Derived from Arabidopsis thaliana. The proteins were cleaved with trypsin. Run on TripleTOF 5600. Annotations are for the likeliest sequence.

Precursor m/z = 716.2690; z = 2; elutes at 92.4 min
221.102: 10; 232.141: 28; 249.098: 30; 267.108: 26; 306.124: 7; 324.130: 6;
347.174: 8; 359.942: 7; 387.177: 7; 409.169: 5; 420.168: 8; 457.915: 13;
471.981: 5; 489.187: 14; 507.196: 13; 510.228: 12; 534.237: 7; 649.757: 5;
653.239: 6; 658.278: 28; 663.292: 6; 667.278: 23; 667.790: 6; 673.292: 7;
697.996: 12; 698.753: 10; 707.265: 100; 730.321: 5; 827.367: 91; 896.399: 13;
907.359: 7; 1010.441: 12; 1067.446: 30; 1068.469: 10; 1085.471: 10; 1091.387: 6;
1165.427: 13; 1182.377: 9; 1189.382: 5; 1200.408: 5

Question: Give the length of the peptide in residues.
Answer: 12 residues in total.

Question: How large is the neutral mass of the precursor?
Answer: 1430.523 Da, found by subtracting 1.00728 from the m/z and multiplying the difference by 2.

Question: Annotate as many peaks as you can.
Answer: 707.27 precursor-H2O^2+ | 827.37 y7 | 1067.45 y10-H3PO4 | 249.10 b2-H2O | 232.14 y2 | 267.11 b2 | 667.28 precursor-H3PO4^2+ | 1165.43 y10 | 896.40 y8-H3PO4 | 507.20 b5-H3PO4 | 1010.44 y9-H3PO4 | 510.23 y4 | 1182.38 b10-H2O | 347.17 y3 | 420.17 b4-H2O | 306.12 b3-H2O | 534.24 y10-H3PO4^2+ | 673.29 y5 | 1091.39 y9-NH3 | 324.13 b3 | 730.32 y6 | 1200.41 b10

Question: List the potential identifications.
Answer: EHGNS(ph)PGYYDGR (99%)